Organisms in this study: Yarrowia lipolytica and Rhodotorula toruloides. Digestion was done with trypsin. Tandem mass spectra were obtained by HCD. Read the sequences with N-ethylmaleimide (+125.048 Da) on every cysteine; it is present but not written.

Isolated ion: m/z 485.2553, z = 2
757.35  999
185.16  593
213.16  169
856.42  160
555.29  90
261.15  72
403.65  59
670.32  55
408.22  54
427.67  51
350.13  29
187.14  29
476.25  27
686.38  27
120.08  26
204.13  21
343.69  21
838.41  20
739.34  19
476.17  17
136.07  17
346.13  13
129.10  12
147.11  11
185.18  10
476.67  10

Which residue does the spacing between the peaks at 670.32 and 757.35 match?
The residue matching the gap of 87.03 is serine (S), residue mass 87.03.

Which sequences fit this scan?
LVSDFFGGK
How sure: 99%

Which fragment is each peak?
757.35 → y7
185.16 → a2
213.16 → b2
856.42 → y8
555.29 → y5
261.15 → y3
670.32 → y6
408.22 → y4
350.13 → internal-SDF
476.25 → prec-H2O++
120.08 → Imm-F
204.13 → y2
838.41 → y8-H2O
739.34 → y7-H2O
129.10 → y1-H2O
147.11 → y1

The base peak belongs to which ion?
m/z 757.35 is labelled y7, which refers to the last 7 residues (SDFFGGK), charge 1+.

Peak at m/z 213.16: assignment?
Ion b2 is the peak at m/z 213.16: the first 2 residues (LV), charge 1+.